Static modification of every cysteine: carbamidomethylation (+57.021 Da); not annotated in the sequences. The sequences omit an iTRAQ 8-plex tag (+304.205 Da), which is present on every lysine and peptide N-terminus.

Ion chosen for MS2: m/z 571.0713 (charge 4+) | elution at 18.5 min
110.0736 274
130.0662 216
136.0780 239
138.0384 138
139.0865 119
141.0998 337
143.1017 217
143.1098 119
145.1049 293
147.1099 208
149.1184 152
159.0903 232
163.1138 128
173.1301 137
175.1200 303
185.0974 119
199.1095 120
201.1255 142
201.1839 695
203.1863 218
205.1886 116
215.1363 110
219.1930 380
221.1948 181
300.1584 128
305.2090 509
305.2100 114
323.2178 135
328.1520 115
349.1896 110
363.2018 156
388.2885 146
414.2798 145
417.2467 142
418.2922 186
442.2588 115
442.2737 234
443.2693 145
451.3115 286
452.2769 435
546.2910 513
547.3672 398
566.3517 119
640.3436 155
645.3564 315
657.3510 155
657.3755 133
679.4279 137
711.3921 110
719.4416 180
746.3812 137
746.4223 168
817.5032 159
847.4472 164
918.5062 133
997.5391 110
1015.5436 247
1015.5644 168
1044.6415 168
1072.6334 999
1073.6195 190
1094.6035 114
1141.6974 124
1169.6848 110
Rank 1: FMGKPPPATTVEIER - 99%
Calculated mass: 2280.2761 Da; Precursor mass error: -8.8 ppm; Explained intensity: 30%; Bond coverage: 11 of 14; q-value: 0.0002; Organism: Arachis hypogaea; Measured neutral mass: 2280.256 Da; Residues the ladder does not order: M2-G3, I13-E14
Matched peaks: {"y1": 175.1200, "int PPPA": 363.2018, "y3": 417.2467, "b1": 452.2769, "y4": 546.2910, "b3": 640.3436, "y5": 645.3564, "y7": 847.4472, "y8": 918.5062, "y9-H2O": 997.5391, "y9": 1015.5436, "b4": 1072.6334, "y10-H2O": 1094.6035, "a5": 1141.6974, "b5": 1169.6848}

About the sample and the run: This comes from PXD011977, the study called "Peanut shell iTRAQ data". Source organism: Arachis hypogaea. Conditions of this sample: run type: fraction series; material: shell; extract: high-pH reversed-phase peptide fraction; itraq channels: mixed treatment conditions. Protease used: trypsin. MS/MS acquired on TripleTOF 5600.